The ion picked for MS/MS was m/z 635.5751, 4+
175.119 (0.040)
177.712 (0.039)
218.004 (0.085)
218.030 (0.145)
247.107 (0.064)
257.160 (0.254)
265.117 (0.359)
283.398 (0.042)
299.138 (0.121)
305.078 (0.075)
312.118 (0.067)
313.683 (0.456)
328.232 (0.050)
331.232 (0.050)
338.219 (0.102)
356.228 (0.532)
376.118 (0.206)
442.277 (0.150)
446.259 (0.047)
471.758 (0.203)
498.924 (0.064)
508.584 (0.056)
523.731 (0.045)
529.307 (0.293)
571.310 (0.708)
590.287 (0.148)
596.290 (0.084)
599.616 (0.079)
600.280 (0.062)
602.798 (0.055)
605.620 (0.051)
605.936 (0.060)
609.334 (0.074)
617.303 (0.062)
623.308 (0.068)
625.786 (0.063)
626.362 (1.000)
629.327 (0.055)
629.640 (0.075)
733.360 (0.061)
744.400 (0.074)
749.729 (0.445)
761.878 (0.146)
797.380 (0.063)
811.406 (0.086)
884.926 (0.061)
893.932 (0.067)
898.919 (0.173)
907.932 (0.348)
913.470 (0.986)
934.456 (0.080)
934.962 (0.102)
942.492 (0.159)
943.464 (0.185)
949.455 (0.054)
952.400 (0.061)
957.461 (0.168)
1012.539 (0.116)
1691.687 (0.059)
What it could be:
  EYPQYRDNKPRTEHVPSGPLR (prob. 90%)
Modifications: none; Formula: C111H171N35O34; Calculated monoisotopic mass: 2538.2728 Da; Protein's organism: Mus musculus; Precursor neutral mass: 2538.271 Da
Peak identities:
m/z 175.119: y1+
m/z 265.117: a2+
m/z 313.683: y6++
m/z 442.277: y4+
m/z 529.307: y5+
m/z 605.620: b14+++
m/z 609.334: y6-NH3+
m/z 626.362: y6+
m/z 749.729: y19+++
m/z 898.919: b14-H2O++
m/z 907.932: b14++
m/z 952.400: b7+
m/z 957.461: b15++

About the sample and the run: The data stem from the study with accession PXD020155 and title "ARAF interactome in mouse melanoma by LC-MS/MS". The origin of the sample is Mus musculus. Sample details: strain: NRAS-mutated mouse melanoma cells; material: cultured melanoma cells; medium: HAM F-12 with 10% fetal bovine serum; extract: anti-ARAF immunoprecipitation, on-bead tryptic digest. Digestion protease: trypsin. The spectra come from Q Exactive HF-X, and fragmentation was by HCD.